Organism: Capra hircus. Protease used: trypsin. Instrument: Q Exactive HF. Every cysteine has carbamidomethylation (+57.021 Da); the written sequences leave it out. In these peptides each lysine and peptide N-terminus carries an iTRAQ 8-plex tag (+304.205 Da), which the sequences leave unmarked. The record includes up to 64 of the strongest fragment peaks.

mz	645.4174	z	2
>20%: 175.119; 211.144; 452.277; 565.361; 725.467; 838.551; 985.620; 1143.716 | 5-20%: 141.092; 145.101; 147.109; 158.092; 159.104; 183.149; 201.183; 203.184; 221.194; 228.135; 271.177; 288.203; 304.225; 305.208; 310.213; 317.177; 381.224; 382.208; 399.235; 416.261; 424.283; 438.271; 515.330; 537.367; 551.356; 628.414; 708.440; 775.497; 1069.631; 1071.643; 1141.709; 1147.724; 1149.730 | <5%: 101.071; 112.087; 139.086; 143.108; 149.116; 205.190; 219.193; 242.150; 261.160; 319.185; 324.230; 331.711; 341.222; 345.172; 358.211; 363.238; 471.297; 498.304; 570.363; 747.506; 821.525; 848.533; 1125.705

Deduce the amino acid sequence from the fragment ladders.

Neutral mass 1288.820 Da (precursor m/z 645.4174, 2+).

y series from the C-terminal end, starting value H2O + H+ (19.018):
y1 175.119: +156.101 = R
y2 288.203: +113.084 = L/I
y3 416.261: +128.058 = Q
y4 515.330: +99.069 = V
y5 628.414: +113.084 = L/I
y6 725.467: +97.053 = P
y7 838.551: +113.084 = L/I
Final y -> MH+: 451.28 = F with the terminal +304.21

Stepping through the b ions from the N-terminus, beginning from a proton (1.007):
b1 452.277: +451.270 = F with the terminal +304.21
b2 565.361: +113.084 = L/I
b4 775.497: +210.136 = a gap (could be L/I + P, in either order)

The spectrum is assigned to FLPLVQLR, calculated mass 1288.817 Da. Telling L from I takes more than these masses.

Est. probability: 0.99
Fragment assignments:
  101.071 immonium Q
  112.087 immonium R-NH3
  158.092 y1-NH3
  175.119 y1
  183.149 LP-CO internal
  211.144 LP internal
  228.135 VQ internal
  242.150 QL internal
  271.177 y2-NH3
  288.203 y2
  310.213 PLV internal
  324.230 LPL internal
  363.238 y6++
  399.235 y3-NH3
  416.261 y3
  424.283 a1
  438.271 PLVQ internal
  452.277 b1
  498.304 y4-NH3
  515.330 y4
  537.367 a2
  551.356 PLVQL internal
  565.361 b2
  628.414 y5
  708.440 y6-NH3
  725.467 y6
  747.506 a4
  775.497 b4
  821.525 y7-NH3
  838.551 y7